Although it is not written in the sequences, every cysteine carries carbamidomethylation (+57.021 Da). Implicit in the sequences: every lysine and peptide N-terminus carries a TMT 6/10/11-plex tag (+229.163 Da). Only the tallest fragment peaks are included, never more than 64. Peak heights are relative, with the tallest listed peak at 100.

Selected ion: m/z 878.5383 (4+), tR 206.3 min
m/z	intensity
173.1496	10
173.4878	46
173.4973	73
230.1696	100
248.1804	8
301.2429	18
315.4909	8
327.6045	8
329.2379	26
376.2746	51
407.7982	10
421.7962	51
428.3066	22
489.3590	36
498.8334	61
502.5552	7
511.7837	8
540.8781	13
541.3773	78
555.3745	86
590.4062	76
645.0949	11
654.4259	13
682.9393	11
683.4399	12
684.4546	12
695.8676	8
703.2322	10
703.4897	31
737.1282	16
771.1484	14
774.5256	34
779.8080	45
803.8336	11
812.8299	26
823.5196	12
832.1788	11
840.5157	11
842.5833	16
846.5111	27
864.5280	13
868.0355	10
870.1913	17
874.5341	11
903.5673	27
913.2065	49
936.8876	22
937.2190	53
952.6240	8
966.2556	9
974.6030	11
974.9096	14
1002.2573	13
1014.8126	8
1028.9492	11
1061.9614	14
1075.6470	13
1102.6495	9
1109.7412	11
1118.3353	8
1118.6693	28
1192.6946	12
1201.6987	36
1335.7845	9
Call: VVGKPGIPTGPIKFEEVTAEAITLK (confidence 99%)
Modified residues: only the fixed ones | Matched intensity: 66% | Cleavages seen: 16 of 24 | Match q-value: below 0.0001 | Measured neutral mass: 3510.124 Da
Identified fragments:
m/z 230.1696: intact tag
m/z 555.3745: b7^2
m/z 590.4062: y3
m/z 498.8334: b6^2
m/z 937.2190: b21^3+i
m/z 376.2746: y1
m/z 421.7962: b4^2
m/z 913.2065: b20^3
m/z 779.8080: b16^3
m/z 489.3590: y2
m/z 1201.6987: y18^2
m/z 774.5256: y5
m/z 703.4897: y4
m/z 903.5673: y6
m/z 846.5111: b18^3
m/z 329.2379: b1
m/z 812.8299: b17^3
m/z 936.8876: b21^3
m/z 428.3066: b2
m/z 301.2429: a1
m/z 870.1913: b19^3
m/z 842.5833: b4
m/z 1075.6470: y8
m/z 654.4259: b9^2
m/z 683.4399: b10^2+i
m/z 1192.6946: y18-H2O^2
m/z 823.5196: int PTGPIK
m/z 682.9393: b10^2
m/z 974.6030: y7
m/z 1109.7412: b7
m/z 1102.6495: y16^2

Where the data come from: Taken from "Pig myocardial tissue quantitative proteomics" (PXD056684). The sample was sourced from Sus scrofa domesticus. Recorded for this sample: strain: Large White; material: myocardial tissue. The digesting enzyme was trypsin. The mass spectrometer used was Orbitrap Fusion, with HCD as the fragmentation method.